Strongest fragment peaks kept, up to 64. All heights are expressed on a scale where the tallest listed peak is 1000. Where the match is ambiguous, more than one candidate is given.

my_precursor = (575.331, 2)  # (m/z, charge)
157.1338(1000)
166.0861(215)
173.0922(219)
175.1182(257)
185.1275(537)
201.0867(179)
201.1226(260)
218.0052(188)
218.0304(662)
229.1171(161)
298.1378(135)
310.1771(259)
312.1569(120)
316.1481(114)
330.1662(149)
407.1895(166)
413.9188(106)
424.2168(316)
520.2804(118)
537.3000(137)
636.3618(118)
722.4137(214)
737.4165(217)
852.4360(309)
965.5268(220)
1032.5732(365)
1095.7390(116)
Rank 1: AIIDTVINYK [very high]
Mods: none; Matched intensity: 62%; Bonds covered: 7 of 9; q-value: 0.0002; Species: Homo sapiens; Observed mass: 1148.647 Da; Peptide ends: one end was not made by the enzyme
Annotation: [(157.1338, "a2"), (185.1275, "b2"), (201.1226, "internal TV"), (229.1171, "internal ID"), (298.1378, "internal DTV-H2O"), (310.1771, "y2"), (316.1481, "internal DTV"), (330.1662, "internal IDT"), (407.1895, "y3-NH3"), (424.2168, "y3"), (520.2804, "y4-NH3"), (537.3000, "y4"), (636.3618, "y5"), (737.4165, "y6"), (852.4360, "y7"), (965.5268, "y8")]

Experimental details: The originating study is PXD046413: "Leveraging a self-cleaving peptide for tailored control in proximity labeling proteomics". Source organism: Homo sapiens. The sample: material: cells; extract: streptavidin pull-down of biotinylated proteins. Proteolysis was carried out with trypsin. MS used: Q Exactive HF. Peaks come from MaxQuant's processed lists, in which most multiply charged fragments are given as 1+.